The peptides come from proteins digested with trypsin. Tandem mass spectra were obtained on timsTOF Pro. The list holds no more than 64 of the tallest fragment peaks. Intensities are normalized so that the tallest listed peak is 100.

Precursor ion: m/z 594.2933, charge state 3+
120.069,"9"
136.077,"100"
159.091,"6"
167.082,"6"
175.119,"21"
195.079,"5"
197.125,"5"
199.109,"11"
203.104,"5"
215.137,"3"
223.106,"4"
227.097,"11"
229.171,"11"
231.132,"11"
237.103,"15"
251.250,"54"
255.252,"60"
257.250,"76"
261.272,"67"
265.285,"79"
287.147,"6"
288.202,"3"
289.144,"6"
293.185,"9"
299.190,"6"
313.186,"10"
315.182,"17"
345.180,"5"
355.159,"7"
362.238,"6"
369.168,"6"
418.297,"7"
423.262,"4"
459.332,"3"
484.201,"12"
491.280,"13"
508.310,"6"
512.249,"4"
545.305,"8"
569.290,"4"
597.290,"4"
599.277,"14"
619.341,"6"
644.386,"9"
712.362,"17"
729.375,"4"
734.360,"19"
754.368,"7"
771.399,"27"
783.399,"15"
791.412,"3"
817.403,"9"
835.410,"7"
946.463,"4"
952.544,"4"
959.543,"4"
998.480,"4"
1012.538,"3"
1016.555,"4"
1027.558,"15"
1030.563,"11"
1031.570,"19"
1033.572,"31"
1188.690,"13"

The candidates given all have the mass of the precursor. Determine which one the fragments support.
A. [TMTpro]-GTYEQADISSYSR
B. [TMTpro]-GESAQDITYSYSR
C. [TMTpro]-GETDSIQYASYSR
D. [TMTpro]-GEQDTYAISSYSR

Candidate D. The b and y ion matches total 5 for A, 4 for B, 4 for C and 12 for D.

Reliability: 0.99
Identified fragments:
| m/z | ion |
|---|---|
| 136.08 | Y immonium |
| 175.12 | y1 |
| 734.36 | b4 |
| 712.36 | y6 |
| 783.40 | y7 |
| 599.28 | y5 |
| 491.28 | b2 |
| 817.40 | b5-H2O |
| 835.41 | b5 |
| 619.34 | b3 |
| 362.24 | b1 |
| 512.25 | y4 |
| 998.48 | b6 |
| 946.46 | y8 |